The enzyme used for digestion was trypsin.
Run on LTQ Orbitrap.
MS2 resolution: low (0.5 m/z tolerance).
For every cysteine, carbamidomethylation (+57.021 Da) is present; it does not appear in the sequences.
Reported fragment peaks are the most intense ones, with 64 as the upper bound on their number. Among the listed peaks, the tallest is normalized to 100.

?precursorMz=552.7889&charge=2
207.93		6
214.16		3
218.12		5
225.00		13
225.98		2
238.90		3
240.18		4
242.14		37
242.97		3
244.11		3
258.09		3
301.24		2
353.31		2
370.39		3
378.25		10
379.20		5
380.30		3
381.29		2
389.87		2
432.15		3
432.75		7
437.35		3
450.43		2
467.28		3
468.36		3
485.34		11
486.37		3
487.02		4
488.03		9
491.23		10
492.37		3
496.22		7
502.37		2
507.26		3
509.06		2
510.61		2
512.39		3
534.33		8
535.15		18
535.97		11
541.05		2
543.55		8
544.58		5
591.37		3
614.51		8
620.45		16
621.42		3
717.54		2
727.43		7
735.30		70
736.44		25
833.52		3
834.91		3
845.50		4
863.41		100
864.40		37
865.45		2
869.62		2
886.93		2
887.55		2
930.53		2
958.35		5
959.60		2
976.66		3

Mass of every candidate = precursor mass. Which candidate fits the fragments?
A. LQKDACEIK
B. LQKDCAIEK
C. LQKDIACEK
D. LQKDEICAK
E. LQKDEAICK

Best fit: D
Per candidate, the matched b and y ions number 11 for A, 10 for B, 11 for C, 15 for D and 12 for E.

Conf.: confident
Explained peaks:
218.12  y2
378.25  y3
491.23  y4
620.45  y5
735.30  y6
863.41  y7
496.22  y8 2+
242.14  b2
370.39  b3
485.34  b4
727.43  b6
887.55  b7
845.50  y7-H2O
225.00  b2-NH3
353.31  b3-NH3
467.28  b4-H2O
214.16  a2
543.55  parent-H2O 2+
486.37  b4 iso1
492.37  y4 iso1
621.42  y5 iso1
736.44  y6 iso1
864.40  y7 iso1